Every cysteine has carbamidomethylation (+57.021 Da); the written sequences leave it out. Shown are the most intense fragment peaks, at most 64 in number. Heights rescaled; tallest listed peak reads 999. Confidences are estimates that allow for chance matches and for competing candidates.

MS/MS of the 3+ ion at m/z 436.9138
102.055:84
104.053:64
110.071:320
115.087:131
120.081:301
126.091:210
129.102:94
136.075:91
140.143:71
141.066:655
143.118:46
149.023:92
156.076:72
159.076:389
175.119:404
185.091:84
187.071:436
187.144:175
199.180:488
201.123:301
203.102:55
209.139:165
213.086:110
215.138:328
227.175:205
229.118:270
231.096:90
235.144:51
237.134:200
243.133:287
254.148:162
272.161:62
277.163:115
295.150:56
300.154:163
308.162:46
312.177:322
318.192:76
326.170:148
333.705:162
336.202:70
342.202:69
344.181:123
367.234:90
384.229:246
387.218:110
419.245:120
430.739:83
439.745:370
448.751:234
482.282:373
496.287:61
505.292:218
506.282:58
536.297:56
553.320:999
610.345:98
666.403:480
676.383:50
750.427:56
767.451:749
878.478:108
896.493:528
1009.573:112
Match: ADLLETLAK(ac)HR (99%)
Monoisotopic mass: 1307.7197 Da | Source protein: DinB family protein (SCO4371, Q9K3X3) | Precursor neutral mass: 1307.720 Da | Residues the ladder does not order: A1-D2
Annotation: y_4 at 553.32; y_6 at 767.45; y_7 at 896.49; int LL-CO at 199.18; y_5 at 666.40; b_2 at 187.07; y_1 at 175.12; a_2 at 159.08; y_3 at 482.28; y_7-H2O^2 at 439.75; int TL at 215.14; y_2 at 312.18; imm(H) at 110.07; int DL-CO at 201.12; int LE at 243.13; int DL at 229.12; y_6^2 at 384.23; y_7^2 at 448.75; y_8^2 at 505.29; imm(K(ac)-NH3) at 126.09; int LL at 227.18; int TL-CO at 187.14; b_3 at 300.15; y_5^2 at 333.71; int LET-H2O at 326.17; int LET at 344.18; y_4^2 at 277.16; y_8 at 1009.57; int ET-H2O at 213.09; y_7-H2O at 878.48; y_10-H2O^2 at 610.35; int ET at 231.10; imm(E) at 102.06; int DLL at 342.20; a_3 at 272.16; y_8-H2O^2 at 496.29; y_4-NH3 at 536.30; y_2-NH3 at 295.15; y_6-NH3 at 750.43; int ET-CO at 203.10; imm(K(ac)) at 143.12

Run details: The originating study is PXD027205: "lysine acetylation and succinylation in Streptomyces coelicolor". Taxon: Streptomyces coelicolor. Recorded for this sample: strain: M145; material: mycelium cells; medium: TSB with 50 mM glucose; time: log phase, 2 days. Digestion protease: trypsin. The fragmentation method was HCD, and the measurements were made on Q Exactive HF-X.